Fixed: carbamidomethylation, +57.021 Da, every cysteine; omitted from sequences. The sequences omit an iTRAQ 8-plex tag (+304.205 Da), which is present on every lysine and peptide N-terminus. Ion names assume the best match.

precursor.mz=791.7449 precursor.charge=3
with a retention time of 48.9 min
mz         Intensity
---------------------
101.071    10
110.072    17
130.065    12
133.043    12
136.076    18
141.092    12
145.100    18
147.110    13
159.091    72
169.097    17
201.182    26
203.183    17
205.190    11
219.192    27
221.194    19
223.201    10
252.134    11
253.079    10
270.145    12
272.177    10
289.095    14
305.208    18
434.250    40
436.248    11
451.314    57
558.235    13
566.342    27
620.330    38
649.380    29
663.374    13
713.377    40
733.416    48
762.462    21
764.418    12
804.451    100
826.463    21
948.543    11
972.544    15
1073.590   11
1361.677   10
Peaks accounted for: b4 (804.45), immonium W (159.09), y1 (451.31), b3 (733.42), y3 (713.38), b1 (434.25), b2 (620.33), y3-CH4SO (649.38), y2 (566.34), y4-CH4SO (762.46), y4 (826.46), internal-AP (169.10), b6 (972.54), internal-CQ (289.10), internal-PATCQ (558.24), internal-PAT (270.15), immonium C(cam) (133.04), b7 (1073.59), internal-PAT-H2O (252.13), y5-CH4SO (948.54), b9 (1361.68), immonium Q (101.07)
Candidate peptides:
1. EWIAPATCQWIM[+15.9949]DK, probability 0.99
Mods: oxidation on M12
Elemental formula: C93[13C]14H165N25[15N]2O29S2
Calculated monoisotopic mass: 2372.2118 Da
Precursor error: +0.4 ppm
Explained intensity: 70%
Cleavages seen: 11 of 13
Protein match: Carboxypeptidase A2-like (C7M84_015306, A0A423U9K3)
Protein's organism: Penaeus vannamei
Order taken from the database: P5-A6, C8-Q9

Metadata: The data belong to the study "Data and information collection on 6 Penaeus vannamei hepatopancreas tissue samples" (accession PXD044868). This one is from Penaeus vannamei. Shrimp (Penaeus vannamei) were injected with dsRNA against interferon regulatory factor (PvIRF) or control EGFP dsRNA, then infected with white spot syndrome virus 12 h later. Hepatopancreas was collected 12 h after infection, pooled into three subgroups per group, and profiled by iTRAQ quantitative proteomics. The sample: material: hepatopancreas; treatment: white spot syndrome virus infection; time: 12 h post infection. The digest was prepared with trypsin. Note that the instrument was Q Exactive HF.